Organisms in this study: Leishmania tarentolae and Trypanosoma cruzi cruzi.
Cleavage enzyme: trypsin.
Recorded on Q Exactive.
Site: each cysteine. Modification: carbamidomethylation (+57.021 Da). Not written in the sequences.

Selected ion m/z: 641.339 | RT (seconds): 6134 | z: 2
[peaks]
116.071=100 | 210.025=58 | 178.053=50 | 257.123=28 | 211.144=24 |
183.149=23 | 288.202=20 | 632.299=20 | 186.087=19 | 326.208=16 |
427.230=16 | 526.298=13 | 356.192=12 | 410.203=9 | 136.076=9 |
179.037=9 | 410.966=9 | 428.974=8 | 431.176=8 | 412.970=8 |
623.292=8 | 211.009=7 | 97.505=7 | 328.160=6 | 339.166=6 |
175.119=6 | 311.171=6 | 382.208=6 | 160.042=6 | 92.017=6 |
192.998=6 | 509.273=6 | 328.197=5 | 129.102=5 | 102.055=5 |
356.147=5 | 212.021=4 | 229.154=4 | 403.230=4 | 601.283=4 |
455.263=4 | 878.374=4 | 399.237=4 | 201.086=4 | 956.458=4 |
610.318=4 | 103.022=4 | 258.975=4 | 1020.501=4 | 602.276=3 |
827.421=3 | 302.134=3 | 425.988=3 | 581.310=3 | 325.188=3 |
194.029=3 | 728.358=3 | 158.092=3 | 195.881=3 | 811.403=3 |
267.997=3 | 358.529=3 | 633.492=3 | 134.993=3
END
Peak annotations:
116.071 y1+ +P
229.154 y2+ +L
326.208 y3+ +P
186.087 b2+ +AN
257.123 b3+ +A
356.192 b4+ +V
427.230 b5+ +A
526.298 b6+ +V
827.421 b9+ +TAE
956.458 b10+ +E
211.144 y2-H2O+
339.166 b4-NH3+
410.203 b5-NH3+
509.273 b6-NH3+
610.318 b7-NH3+
158.092 a2+
328.197 a4+
399.237 a5+
302.134 internal TAE
356.147 internal EEP
431.176 internal TAEE
102.055 immonium E
Sequence: ANAVAVTAEEPLP
Estimated probability: 98%
PTMs: none | Elemental formula: C56H92N14O20 | Share of listed intensity explained: 46% | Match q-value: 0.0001